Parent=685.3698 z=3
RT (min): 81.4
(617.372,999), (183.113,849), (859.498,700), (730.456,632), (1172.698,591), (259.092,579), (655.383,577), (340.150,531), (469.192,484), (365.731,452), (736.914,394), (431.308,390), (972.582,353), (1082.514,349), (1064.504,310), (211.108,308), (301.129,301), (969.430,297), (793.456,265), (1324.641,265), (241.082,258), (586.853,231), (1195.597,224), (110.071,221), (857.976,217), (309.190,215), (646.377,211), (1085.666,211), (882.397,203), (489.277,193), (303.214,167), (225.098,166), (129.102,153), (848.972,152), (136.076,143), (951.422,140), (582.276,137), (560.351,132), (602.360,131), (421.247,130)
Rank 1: (-17.03)-QVEELYHSLLELGEKRK (confidence 0.99)
Modified residues: cyclisation to pyroglutamate on the N-terminus
Elemental formula: C92H148N24O29
Theoretical neutral mass: 2053.0844 Da
Mass error: +1.5 ppm
Taxon: Homo sapiens
Residues whose order the peaks leave open: Q1-V2, R16-K17
Annotation:
(617.372,999) <y(5)>, (183.113,849) <a(2)>, (859.498,700) <y(7)>, (730.456,632) <y(6)>, (1172.698,591) <y(10)>, (259.092,579) <int. EE>, (655.383,577) <y(11)²⁺>, (340.150,531) <b(3)>, (469.192,484) <b(4)>, (365.731,452) <y(6)²⁺>, (736.914,394) <y(12)²⁺>, (431.308,390) <y(3)>, (972.582,353) <y(8)>, (1082.514,349) <b(9)>, (1064.504,310) <b(9)-H2O>, (211.108,308) <b(2)>, (301.129,301) <int. YH>, (969.430,297) <b(8)>, (793.456,265) <y(13)²⁺>, (1324.641,265) <b(11)>, (241.082,258) <int. EE-H2O>, (586.853,231) <y(10)²⁺>, (1195.597,224) <b(10)>, (110.071,221) <immonium H>, (857.976,217) <y(14)²⁺>, (309.190,215) <y(5)²⁺>, (646.377,211) <y(11)-H2O²⁺>, (1085.666,211) <y(9)>, (882.397,203) <b(7)>, (489.277,193) <?>, (303.214,167) <y(2)>, (225.098,166) <int. HS>, (129.102,153) <y(1)-H2O>, (848.972,152) <y(14)-H2O²⁺>, (136.076,143) <immonium Y>, (951.422,140) <b(8)-H2O>, (582.276,137) <b(5)>, (560.351,132) <y(4)>, (602.360,131) <?>, (421.247,130) <y(7)-H2O²⁺>

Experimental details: Species sampled: Homo sapiens. Recorded for this sample: clinical group: histologically normal; time: adult; material: frontal cortex; extract: basic reversed-phase peptide fractionation; method: basic reversed-phase fractionation, LTQ Orbitrap Elite; fraction: 05. Protein cleavage by trypsin. The method of fragmentation was HCD.